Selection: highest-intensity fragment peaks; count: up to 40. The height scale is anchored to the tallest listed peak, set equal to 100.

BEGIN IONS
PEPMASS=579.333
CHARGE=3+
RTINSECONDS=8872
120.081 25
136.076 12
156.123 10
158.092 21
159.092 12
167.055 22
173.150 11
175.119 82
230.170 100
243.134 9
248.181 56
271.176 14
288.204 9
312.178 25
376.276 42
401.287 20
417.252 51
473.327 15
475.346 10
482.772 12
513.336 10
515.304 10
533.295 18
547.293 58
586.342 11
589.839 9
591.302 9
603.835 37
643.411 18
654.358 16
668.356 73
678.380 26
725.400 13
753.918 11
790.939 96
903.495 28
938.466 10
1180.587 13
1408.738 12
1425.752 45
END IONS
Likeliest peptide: [TMT6plex]-MK[TMT6plex]DMELELLR [high]
Modified residues: a TMT 6/10/11-plex tag on the N-terminus and a TMT 6/10/11-plex tag on K2; Monoisotopic mass: 1734.9778 Da; From protein: Laminin subunit beta-3 (LAMB3, Q13751); Position in protein: 1126-1135; Protein's organism: Homo sapiens; Order not shown by the fragments: M1-D3
Labelled peaks:
| m/z | ion |
|---|---|
| 175.119 | y1 |
| 288.204 | y2 |
| 401.287 | y3 |
| 643.411 | y5 |
| 903.495 | y7 |
| 417.252 | b3++ |
| 482.772 | b4++ |
| 547.293 | b5++ |
| 603.835 | b6++ |
| 668.356 | b7++ |
| 158.092 | y1-NH3 |
| 271.176 | y2-NH3 |
| 230.170 | tag ion |

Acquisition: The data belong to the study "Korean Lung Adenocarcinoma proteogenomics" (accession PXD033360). The sample material stems from Homo sapiens. Recorded for this sample: material: lung tissue; clinical group: never-smoker lung adenocarcinoma without EGFR or ALK alteration; extract: tryptic peptides, high-pH reversed-phase fraction, global proteome; fraction: 5. The protease used was trypsin. The peptide ions were fragmented by HCD; the mass spectrometer was Q Exactive.